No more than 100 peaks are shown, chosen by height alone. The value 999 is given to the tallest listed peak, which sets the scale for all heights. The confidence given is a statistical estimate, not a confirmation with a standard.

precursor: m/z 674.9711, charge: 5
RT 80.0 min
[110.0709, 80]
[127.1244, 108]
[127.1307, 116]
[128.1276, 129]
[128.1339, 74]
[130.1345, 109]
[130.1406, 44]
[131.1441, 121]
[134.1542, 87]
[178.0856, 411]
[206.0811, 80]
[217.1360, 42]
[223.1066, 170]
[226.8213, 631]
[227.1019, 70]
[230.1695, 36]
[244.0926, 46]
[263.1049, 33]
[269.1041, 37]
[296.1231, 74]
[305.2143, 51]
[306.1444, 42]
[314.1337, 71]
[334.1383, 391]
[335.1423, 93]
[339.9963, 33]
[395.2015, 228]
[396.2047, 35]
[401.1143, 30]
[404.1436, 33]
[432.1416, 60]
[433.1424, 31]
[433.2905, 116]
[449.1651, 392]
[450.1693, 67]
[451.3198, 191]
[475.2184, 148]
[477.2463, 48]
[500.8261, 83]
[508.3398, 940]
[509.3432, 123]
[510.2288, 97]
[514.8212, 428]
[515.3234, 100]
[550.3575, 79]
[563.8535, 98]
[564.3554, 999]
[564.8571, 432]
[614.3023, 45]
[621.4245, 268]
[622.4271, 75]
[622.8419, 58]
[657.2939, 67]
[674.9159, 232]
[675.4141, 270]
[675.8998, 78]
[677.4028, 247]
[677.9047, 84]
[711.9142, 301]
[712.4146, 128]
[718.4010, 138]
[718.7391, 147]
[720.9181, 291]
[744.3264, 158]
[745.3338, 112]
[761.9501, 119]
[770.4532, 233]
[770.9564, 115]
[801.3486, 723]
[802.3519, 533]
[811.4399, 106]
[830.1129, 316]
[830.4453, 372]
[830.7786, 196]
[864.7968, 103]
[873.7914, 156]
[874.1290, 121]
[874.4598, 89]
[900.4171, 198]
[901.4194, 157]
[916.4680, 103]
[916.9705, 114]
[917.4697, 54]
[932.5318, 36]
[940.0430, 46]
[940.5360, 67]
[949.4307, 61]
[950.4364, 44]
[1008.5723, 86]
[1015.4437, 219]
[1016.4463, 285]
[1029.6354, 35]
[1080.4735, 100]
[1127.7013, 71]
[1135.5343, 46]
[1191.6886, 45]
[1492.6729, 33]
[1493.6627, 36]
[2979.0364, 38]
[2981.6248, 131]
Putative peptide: [TMTpro]-K[TMTpro]AGYVPESVPLEHHMFGMMLGK[TMTpro]
Est. probability: 99%
Alternative assignments: nothing close
PTMs: a TMTpro tag on the N-terminus, a TMTpro tag on K1 and a TMTpro tag on K22
Molecular formula: C135[13C]21H247N31[15N]6O38S3
Calculated monoisotopic mass: 3369.8222 Da
Precursor mass error: -0.9 ppm
Share of listed intensity explained: 53%
Cleavages seen: 14 of 21
Observed mass: 3369.819 Da
Order taken from the database: K1-G3, P6-E7, P10-E12, M15-G17
Matched peaks: 564.3554 is b5++, 508.3398 is y2, 564.8571 is b5++ isotope, 514.8212 is b4++, 830.4453 is b17+++ isotope, 830.1129 is b17+++, 711.9142 is b8-H2O++, 720.9181 is b8++, 621.4245 is y3, 677.4028 is b7++, 770.4532 is b9++, 830.7786 is b17+++ 2nd isotope, 451.3198 is y1, 873.7914 is b18+++, 718.7391 is b14+++ isotope, 718.4010 is b14+++, 128.1276 is reporter, 712.4146 is b8-H2O++ isotope, 509.3432 is y2 isotope, 131.1441 is reporter, 874.1290 is b18+++ isotope, 433.2905 is b3++, 127.1307 is reporter, 770.9564 is b9++ isotope, 916.9705 is y13++ isotope, 130.1345 is reporter, 127.1244 is reporter, 916.4680 is y13++, 515.3234 is b4++ isotope, 874.4598 is b18+++ 2nd isotope, 134.1542 is reporter, 1008.5723 is b13++, 677.9047 is b7++ isotope, 110.0709 is H immonium, 622.4271 is y3 isotope, 296.1231 is int. PES-H2O, 128.1339 is reporter, 1127.7013 is b5, 314.1337 is int. PES, 227.1019 is int. PE, 917.4697 is y13++ 2nd isotope, 305.2143 is tag ion, 477.2463 is int. PLEH, 940.0430 is b12++, 614.3023 is int. PLEHH, 130.1406 is reporter, 269.1041 is int. HM

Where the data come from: Digestion: trypsin. The instrument was Orbitrap Fusion Lumos.